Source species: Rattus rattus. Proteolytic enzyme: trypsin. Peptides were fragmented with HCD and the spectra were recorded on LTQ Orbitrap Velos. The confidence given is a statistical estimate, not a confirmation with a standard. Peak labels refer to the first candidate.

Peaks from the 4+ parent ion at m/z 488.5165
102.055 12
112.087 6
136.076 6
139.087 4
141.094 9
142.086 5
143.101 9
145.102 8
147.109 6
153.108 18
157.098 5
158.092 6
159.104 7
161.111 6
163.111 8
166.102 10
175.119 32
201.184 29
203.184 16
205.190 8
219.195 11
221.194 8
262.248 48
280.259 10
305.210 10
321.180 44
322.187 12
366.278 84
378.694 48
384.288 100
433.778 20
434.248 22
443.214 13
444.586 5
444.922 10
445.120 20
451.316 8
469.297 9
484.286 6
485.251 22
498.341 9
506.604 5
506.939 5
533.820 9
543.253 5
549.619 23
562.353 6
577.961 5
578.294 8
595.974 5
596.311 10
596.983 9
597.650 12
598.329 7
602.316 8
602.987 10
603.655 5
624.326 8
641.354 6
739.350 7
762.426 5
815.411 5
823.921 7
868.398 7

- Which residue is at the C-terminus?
  R (arginine).

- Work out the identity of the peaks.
  E immonium 102.055
R-NH3 immonium 112.087
Y immonium 136.076
y1-NH3 158.092
y1 175.119
whole tag 305.210
y4(2+) 321.180
y2 322.187
y5(2+) 378.694
b2(2+) 433.778
b1 434.248
y6(2+) 443.214
b3(2+) 469.297
y3 485.251
y9(3+) 506.604
y9(3+) 13C 506.939
b4(2+) 533.820
y8(2+) 543.253
b5(2+) 598.329
y4-NH3 624.326
y4 641.354
y5-NH3 739.350
internal-K[+304.2054]AEE 762.426
y6-NH3 868.398

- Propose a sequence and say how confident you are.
  [+304.2054]-EK[+304.2054]AEEDRYFR - 99%

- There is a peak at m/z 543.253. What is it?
  m/z 543.253: y8(2+), the last 8 residues (AEEDRYFR), charge 2+.

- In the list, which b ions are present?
  b1, b2, b3, b4 and b5.

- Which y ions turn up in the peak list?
  y1, y2, y3, y4, y5, y6, y8 and y9.

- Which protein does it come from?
  ATPase inhibitor, mitochondrial (Atp5if1, Q03344, Rattus norvegicus), residues 51 to 60 (other genes whose proteins hold it: 1).